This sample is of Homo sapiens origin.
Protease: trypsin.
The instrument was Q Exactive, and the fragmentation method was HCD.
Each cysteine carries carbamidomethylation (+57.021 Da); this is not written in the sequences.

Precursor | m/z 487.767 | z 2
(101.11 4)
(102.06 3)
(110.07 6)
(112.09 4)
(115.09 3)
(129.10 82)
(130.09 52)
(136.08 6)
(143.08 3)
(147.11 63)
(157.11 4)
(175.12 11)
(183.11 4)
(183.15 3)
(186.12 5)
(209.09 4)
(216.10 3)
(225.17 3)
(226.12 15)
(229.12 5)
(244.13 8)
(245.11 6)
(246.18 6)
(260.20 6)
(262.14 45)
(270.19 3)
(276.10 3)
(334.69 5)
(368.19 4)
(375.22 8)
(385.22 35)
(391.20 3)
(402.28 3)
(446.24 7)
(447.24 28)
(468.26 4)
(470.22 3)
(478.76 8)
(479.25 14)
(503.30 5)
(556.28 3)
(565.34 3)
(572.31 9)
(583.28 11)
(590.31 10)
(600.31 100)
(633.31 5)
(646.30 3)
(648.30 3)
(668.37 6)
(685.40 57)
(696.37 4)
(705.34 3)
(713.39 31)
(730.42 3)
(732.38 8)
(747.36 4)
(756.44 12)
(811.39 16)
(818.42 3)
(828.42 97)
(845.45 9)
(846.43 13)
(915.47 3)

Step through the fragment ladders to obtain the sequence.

The 2+ precursor ion, m/z 487.767, has neutral mass 973.519 Da.

y ions read from the C-terminal end; the starting point is water plus a proton (19.018):
y1 147.11: +128.09 = K
y2 262.14: +115.03 = a gap consistent with D
y3 375.22: +113.08 = L/I
y5 590.31: +215.09 = maybe N + T, or Q + S; order not shown
y6 705.34: +115.03 = D
y7 818.42: +113.08 = L/I
Delta (MH+ - last y): 156.11 = R

b ladder as read from the N-terminus, with a proton (1.007) as the base:
b2 270.19: +269.18 = maybe L/I + R; order not shown
b3 385.22: +115.03 = D
b5 600.31: +215.09 = maybe N + T, or Q + S; order not shown
b6 713.39: +113.08 = L/I
b7 828.42: +115.03 = a gap consistent with D
Last b -> MH+ - H2O (whole peptide): 128.10 = K

Reading, N- to C-terminus: RLD[215.09 Da]L[115.03 Da]K (unresolved stretches are given as masses). L is written for L/I.

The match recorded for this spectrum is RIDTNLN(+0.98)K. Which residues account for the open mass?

215.09 Da is TN, whose residues add up to 215.091.
115.03 Da is N(+0.98), whose residues add up to 115.027.
The peptide's calculated mass is 973.519 Da.

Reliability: 99%
Annotated peaks:
- b5, 600.31
- b7, 828.42
- y1-18, 129.10
- y1, 147.11
- a6, 685.40
- y1-17, 130.09
- y2, 262.14
- b3, 385.22
- b6, 713.39
- b7-17, 811.39
- precursor-17^2, 479.25
- b5-17, 583.28
- y5, 590.31
- a5, 572.31
- y2-18, 244.13
- y3, 375.22
- precursor-18^2, 478.76
- y2-17, 245.11
- internal ID, 229.12
- Imm-R-17, 112.09
- b4-18, 468.26
- Imm-K, 101.11
- b6-17, 696.37
- b3-17, 368.19
- b2, 270.19
- y6, 705.34
- y7, 818.42
- internal TN, 216.10